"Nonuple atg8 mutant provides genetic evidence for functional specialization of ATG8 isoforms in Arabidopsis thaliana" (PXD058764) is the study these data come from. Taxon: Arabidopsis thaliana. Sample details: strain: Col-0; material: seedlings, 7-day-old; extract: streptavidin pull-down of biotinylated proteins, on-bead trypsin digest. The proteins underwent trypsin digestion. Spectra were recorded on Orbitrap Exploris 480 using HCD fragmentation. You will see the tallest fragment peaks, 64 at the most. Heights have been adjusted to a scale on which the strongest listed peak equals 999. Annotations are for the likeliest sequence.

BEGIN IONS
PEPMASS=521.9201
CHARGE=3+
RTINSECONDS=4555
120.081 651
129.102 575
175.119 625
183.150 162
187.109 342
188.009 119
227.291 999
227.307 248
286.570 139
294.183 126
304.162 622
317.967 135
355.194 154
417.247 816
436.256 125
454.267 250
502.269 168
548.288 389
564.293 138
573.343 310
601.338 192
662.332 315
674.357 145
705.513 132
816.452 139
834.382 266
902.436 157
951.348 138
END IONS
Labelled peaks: imm F (120.081); y1 (175.119); y2 (304.162); y3 (417.247); b5-H2O (436.256); b5 (454.267); internal PISGF (502.269); y4 (548.288); a6 (573.343); b6 (601.338); y5 (662.332); y7 (834.382); b9 (902.436)
Peptide call: VPISGFEGDNMIER
Confidence: high, 99%
Chemical formula: C67H106N18O23S
Monoisotopic mass: 1562.7399 Da
Precursor mass error: -0.9 ppm
Backbone bonds with an ion: 8 of 13
Observed mass: 1562.738 Da
Peptide ends: one end was not made by the enzyme
Residues the ladder does not order: V1-G5, G8-D9